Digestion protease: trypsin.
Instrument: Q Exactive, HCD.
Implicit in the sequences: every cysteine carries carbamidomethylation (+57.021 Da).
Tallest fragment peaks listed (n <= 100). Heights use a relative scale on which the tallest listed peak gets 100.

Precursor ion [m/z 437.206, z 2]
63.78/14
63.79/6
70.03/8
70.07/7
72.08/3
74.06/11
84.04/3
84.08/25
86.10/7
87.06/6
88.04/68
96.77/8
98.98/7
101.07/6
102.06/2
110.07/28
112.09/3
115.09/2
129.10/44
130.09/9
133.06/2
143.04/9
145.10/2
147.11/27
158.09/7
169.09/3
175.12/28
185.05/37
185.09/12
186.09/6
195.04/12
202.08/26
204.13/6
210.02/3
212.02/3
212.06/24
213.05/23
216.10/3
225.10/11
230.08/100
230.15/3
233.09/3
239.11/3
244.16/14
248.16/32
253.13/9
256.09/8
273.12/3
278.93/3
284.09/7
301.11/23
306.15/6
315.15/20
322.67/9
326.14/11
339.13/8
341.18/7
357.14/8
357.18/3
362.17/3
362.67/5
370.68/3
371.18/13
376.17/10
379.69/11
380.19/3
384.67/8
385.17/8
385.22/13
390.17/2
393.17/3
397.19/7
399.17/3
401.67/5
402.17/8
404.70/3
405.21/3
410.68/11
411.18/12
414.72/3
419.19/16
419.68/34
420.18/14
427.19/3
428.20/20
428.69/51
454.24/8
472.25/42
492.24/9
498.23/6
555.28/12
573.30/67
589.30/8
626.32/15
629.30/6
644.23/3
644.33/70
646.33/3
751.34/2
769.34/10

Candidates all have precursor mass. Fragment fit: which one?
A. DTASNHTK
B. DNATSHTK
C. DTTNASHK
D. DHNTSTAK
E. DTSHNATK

Candidate B.

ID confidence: 0.99
Fragment ions: {"imm(T)": 74.06, "imm(K-NH3)": 84.08, "imm(N)": 87.06, "a1": 88.04, "imm(H)": 110.07, "y1-H2O": 129.10, "y1-NH3": 130.09, "y1": 147.11, "int(NA-CO)": 158.09, "int(NA)": 186.09, "a2": 202.08, "b2-H2O": 212.06, "b2-NH3": 213.05, "int(SH)": 225.10, "b2": 230.08, "y2-H2O": 230.15, "int(HT)": 239.11, "y2": 248.16, "a3": 273.12, "b3-NH3": 284.09, "b3": 301.11, "y6++": 322.67, "int(TSH)": 326.14, "y7-NH3++": 371.18, "y7++": 379.69, "y3": 385.22, "int(TSHT)": 427.19, "prec-H2O++": 428.20, "prec-NH3++": 428.69, "y4-H2O": 454.24, "y4": 472.25, "y5-H2O": 555.28, "y5": 573.30, "y6-H2O": 626.32, "y6": 644.33}